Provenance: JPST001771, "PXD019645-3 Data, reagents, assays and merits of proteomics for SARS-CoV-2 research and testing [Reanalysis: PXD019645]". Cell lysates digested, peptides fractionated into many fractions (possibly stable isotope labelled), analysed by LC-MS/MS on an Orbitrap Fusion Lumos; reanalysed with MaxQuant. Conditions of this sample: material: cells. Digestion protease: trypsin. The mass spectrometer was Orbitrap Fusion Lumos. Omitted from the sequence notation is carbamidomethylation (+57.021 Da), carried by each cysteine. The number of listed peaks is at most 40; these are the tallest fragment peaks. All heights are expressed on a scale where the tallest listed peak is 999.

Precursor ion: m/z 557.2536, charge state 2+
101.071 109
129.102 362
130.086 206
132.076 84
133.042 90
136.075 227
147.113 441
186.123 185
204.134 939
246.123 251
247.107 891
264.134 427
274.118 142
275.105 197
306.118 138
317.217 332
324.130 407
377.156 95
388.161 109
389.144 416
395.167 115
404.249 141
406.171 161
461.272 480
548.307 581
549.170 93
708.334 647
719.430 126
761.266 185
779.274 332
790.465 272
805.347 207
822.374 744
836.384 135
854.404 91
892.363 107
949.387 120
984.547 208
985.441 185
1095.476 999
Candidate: QYNCSGSLGK 99%
Calculated monoisotopic mass: 1112.4921 Da
Precursor error: +0.5 ppm
Share of listed intensity explained: 67%
Backbone bonds with an ion: 9 of 9
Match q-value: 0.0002
Measured neutral mass: 1112.493 Da
Residues whose order the peaks leave open: none
Identified fragments:
a1	101.071
y1-H2O	129.102
y1-NH3	130.086
imm(C(cam))	133.042
imm(Y)	136.075
y1	147.113
y2-H2O	186.123
y2	204.134
a2	264.134
b2-H2O	274.118
b2-NH3	275.105
y3	317.217
b3-H2O	388.161
b3-NH3	389.144
y4	404.249
b3	406.171
y5	461.272
y6	548.307
b4-NH3	549.170
y7	708.334
b7-H2O	779.274
y8-NH3	805.347
y8	822.374
b8-H2O	892.363
b9-H2O	949.387
y9	985.441